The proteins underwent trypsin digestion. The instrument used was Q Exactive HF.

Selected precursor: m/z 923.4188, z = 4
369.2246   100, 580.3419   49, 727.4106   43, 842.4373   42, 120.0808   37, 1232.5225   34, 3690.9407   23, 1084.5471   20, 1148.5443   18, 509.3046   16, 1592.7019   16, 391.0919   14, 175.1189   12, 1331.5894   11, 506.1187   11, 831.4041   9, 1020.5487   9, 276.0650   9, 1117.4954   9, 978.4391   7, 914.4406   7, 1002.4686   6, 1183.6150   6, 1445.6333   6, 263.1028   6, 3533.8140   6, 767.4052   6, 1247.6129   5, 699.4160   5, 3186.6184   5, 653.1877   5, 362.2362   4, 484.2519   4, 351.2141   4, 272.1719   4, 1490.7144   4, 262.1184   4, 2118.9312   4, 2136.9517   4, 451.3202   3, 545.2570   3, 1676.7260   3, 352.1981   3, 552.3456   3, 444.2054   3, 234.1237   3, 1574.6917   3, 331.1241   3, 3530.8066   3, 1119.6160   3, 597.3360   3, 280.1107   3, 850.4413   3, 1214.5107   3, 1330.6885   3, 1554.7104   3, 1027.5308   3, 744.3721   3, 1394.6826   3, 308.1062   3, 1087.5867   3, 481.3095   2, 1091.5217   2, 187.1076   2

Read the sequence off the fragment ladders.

Neutral precursor mass: 3689.646 Da, from m/z 923.4188 at charge 4+.

The y ions, taken from the C-terminus, build up from water plus a proton (19.018):
y1 175.1189: +156.1011 = R
y2 272.1719: +97.0530 = P
y3 369.2246: +97.0527 = P
y4 484.2519: +115.0273 = D
y5 597.3360: +113.0841 = L/I
y6 744.3721: +147.0361 = M(+15.99)
y7 831.4041: +87.0320 = S
y8 978.4391: +147.0350 = M(+15.99)
y9 1091.5217: +113.0826 = L/I
y10 1148.5443: +57.0226 = G
y11 1247.6129: +99.0686 = V
y12 1394.6826: +147.0697 = F
y13 1554.7104: +160.0278 = C(+57.02)
Step from the last y ion to MH+: 2135.94 = a gap, left open

b series read N-terminus first; origin at a proton (1.007):
b1 362.2362: +361.2289 = G with the terminal +304.21
b2 509.3046: +147.0684 = F
b3 580.3419: +71.0373 = A
b4 727.4106: +147.0687 = F
b5 842.4373: +115.0267 = D
b6 1002.4686: +160.0313 = C(+57.02)
b7 1117.4954: +115.0268 = D
b8 1232.5225: +115.0271 = D
b9 1331.5894: +99.0669 = V
b10 1445.6333: +114.0439 = N
b11 1592.7019: +147.0686 = F
b? 2136.9517: +544.2498 = a gap, left open

What the steps support is [+304.2071]-GFAFDC[+57.0215]DDVNF[544.2498]C[+57.0215]FVGLM[+15.9949]SM[+15.9949]LDPPR; they leave the rest open. L is written for L/I.

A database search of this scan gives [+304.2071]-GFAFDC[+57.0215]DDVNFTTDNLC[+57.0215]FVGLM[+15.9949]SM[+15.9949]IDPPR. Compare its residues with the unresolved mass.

Gap 544.2498 -> TTDNL (544.249)
Whole peptide: calculated 3689.647 Da, measured 3689.646.

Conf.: 0.99
Ions assigned:
120.08 imm(F)
175.12 y1
234.12 int. NF-CO
262.12 int. NF
263.10 int. FD
272.17 y2
276.07 int. DC[+57.0215]
280.11 int. C[+57.0215]F-CO
308.11 int. C[+57.0215]F
331.12 int. TDN
351.21 y3-H2O
352.20 y3-NH3
362.24 b1
369.22 y3
391.09 int. DC[+57.0215]D
481.31 a2
484.25 y4
506.12 int. DC[+57.0215]DD
509.30 b2
552.35 a3
580.34 b3
597.34 y5
699.42 a4
727.41 b4
744.37 y6
767.41 y7-CH4SO
831.40 y7
842.44 b5
914.44 y8-CH4SO
978.44 y8
1002.47 b6
1027.53 y9-CH4SO
1084.55 y10-CH4SO
1091.52 y9
1117.50 b7
1148.54 y10
1183.62 y11-CH4SO
1214.51 b8-H2O
1232.52 b8
1247.61 y11
1330.69 y12-CH4SO
1331.59 b9
1394.68 y12
1445.63 b10
1490.71 y13-CH4SO
1554.71 y13
1574.69 b11-H2O
1592.70 b11
1676.73 b12-NH3
2118.93 b16-H2O
2136.95 b16